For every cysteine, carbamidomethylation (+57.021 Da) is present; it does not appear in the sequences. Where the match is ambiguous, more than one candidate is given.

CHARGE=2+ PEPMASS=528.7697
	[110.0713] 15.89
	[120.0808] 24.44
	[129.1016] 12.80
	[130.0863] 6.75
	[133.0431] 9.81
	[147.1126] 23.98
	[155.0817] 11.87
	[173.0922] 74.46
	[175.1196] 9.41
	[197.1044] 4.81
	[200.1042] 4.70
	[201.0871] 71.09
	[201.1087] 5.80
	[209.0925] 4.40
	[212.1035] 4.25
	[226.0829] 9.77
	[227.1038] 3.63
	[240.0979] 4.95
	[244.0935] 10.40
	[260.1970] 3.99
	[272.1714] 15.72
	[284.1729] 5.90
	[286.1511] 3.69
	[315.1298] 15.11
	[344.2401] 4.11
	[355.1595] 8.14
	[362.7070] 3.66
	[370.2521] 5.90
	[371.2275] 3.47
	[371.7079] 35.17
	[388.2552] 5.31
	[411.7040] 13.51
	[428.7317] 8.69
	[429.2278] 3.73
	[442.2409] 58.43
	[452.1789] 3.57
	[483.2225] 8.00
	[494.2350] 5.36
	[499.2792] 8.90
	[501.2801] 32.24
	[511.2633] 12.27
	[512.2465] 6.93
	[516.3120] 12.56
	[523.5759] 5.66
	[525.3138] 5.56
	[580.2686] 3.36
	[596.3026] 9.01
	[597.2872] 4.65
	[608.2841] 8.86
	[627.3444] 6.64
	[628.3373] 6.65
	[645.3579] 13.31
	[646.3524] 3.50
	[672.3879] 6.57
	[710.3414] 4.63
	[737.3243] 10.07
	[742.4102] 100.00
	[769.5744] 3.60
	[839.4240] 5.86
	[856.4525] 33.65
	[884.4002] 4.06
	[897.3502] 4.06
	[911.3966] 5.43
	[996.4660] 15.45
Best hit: AENPEQQLK (0.99)
Modified residues: none; Chemical formula: C44H73N13O17; Mass error: +0.1 ppm; Cleavages seen: 7 of 8; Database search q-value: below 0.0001; From protein: Involucrin (IVL, P07476); Residues: 101-109; Taxon: Homo sapiens
Peak identities: y1-H2O = 129.1016; y1-NH3 = 130.0863; y1 = 147.1126; a2 = 173.0922; b2 = 201.0871; internal-PE-H2O = 209.0925; internal-NP = 212.1035; internal-EN-H2O = 226.0829; internal-PE = 227.1038; internal-EN = 244.0935; y2 = 260.1970; b3 = 315.1298; internal-PEQ = 355.1595; y6-H2O++ = 362.7070; y3-NH3 = 371.2275; y6++ = 371.7079; y3 = 388.2552; y7++ = 428.7317; internal-PEQQ = 483.2225; y4 = 516.3120; internal-PEQQL = 596.3026; y5-H2O = 627.3444; y5 = 645.3579; y6 = 742.4102; y7-NH3 = 839.4240; y7 = 856.4525

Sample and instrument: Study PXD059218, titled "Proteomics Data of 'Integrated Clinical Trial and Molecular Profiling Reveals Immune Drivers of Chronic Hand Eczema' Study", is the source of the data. Sample source (organism): Homo sapiens. Sample details: material: skin. The enzyme used for digestion was trypsin. Spectra were acquired by HCD fragmentation; the instrument was Orbitrap Exploris 480.